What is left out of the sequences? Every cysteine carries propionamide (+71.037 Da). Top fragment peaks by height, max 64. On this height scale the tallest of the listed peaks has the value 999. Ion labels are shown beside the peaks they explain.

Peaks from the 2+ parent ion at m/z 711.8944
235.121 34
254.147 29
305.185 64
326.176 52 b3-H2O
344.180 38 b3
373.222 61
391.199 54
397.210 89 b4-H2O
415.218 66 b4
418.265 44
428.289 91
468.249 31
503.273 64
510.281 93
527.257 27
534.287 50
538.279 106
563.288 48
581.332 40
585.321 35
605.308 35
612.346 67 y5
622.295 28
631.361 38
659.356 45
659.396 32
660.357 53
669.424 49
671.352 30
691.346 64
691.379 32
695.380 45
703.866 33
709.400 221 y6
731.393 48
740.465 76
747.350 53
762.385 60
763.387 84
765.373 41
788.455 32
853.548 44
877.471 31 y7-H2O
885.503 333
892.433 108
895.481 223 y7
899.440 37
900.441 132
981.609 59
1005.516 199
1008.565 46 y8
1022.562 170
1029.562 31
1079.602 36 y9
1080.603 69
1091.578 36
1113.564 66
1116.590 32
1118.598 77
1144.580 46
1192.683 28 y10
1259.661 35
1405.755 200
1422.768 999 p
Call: ETLAIWPHLSQK (prob. 99%)
Elemental formula: C66H103N17O18 | Bonds covered: 6 of 11 | Species: Homo sapiens | Measured neutral mass: 1421.774 Da | Order taken from the database: E1-T2, H8-K12

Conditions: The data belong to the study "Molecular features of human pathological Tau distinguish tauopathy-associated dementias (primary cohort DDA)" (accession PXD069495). The sample derives from Homo sapiens. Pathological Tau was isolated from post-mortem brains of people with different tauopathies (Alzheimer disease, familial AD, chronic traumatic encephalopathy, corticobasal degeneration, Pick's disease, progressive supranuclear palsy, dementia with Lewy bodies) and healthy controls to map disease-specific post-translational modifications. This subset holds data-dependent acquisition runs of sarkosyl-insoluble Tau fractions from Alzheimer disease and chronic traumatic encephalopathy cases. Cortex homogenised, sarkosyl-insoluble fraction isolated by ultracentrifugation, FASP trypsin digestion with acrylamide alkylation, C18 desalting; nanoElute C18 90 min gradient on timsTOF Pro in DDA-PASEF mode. Conditions of this sample: material: cerebral cortex; clinical group: chronic traumatic encephalopathy; extract: sarkosyl-insoluble fraction. The protease here was trypsin. The data come from timsTOF Pro.